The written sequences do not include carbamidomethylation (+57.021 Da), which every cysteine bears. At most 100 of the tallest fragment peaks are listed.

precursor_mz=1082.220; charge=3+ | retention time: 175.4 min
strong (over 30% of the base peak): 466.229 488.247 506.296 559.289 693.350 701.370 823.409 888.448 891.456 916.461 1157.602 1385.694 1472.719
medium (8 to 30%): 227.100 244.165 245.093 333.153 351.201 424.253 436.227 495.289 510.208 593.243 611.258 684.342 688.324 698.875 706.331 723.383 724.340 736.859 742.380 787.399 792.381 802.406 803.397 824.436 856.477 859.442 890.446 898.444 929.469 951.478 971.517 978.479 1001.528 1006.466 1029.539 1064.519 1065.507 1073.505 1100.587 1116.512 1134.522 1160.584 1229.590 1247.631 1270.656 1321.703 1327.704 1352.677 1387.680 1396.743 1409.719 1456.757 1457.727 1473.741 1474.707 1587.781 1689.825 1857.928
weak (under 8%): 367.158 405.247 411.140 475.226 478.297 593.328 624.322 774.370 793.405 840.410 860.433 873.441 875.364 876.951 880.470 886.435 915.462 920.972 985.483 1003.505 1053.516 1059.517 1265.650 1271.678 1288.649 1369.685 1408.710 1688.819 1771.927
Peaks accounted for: y3 = 436.227, y6 = 701.370, y7 = 802.406, y8 = 859.442, y9 = 916.461, y10 = 1029.539, y11 = 1100.587, y12 = 1157.602, y14 = 1327.704, y15 = 1456.757, y18++ = 888.448, b12 = 1270.656, b28++ = 1369.685, y6-NH3 = 684.342, y9-H2O = 898.444, y16-H2O++ = 793.405, y19-NH3++ = 915.462, y29-NH3++ = 1472.719, b17-NH3++ = 886.435, b21-NH3++ = 1064.519, internal-FGQ = 333.153, internal-TTER = 488.247
Ranking:
1) LGLTPPTTERFGQAATM(ox)EGIGAIGGTPPAFNR: 90%
Modifications: oxidation on M17
Elemental formula: C142H226N40O45S
Share of listed intensity explained: 34%
From protein: Non-POU domain-containing octamer-binding protein (NONO, Q15233)

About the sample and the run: This sample is of Homo sapiens origin. Experimental condition: material: glioblastoma cell line cells. MS/MS fragmentation: HCD.